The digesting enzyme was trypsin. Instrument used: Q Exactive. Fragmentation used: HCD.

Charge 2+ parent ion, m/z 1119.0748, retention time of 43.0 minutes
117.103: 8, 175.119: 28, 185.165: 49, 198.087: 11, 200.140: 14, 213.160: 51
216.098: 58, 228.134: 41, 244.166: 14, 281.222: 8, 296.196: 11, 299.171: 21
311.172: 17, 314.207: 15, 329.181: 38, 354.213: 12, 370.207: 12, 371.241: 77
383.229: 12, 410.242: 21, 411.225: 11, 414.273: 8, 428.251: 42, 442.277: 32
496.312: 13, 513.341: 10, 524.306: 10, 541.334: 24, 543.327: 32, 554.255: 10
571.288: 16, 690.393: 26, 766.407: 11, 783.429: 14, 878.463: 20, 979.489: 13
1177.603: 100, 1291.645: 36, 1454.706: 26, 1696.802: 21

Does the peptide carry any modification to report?
None to report.

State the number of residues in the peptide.
21 residues long.

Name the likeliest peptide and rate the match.
VITNIGNAYNPTTGMFTAPVR
Confidence: 0.99

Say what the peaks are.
{"y1": 175.119, "y3": 371.241, "y4": 442.277, "y5": 543.327, "y6": 690.393, "y8": 878.463, "y11": 1177.603, "y12": 1291.645, "y13": 1454.706, "y16": 1696.802, "b2": 213.160, "b3": 314.207, "b4": 428.251, "b5": 541.334, "b8": 783.429, "y3-17": 354.213, "b3-18": 296.196, "b4-18": 410.242, "b4-17": 411.225, "b5-17": 524.306, "b8-17": 766.407, "a2": 185.165, "a5": 513.341, "int. TN-18": 198.087, "int. NI-28": 200.140, "int. TN": 216.098, "int. NI": 228.134, "int. ITN-18": 311.172, "int. ITN": 329.181}

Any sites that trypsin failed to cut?
None present.

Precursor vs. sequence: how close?
The expected m/z is 1119.0728, making the error +1.8 ppm.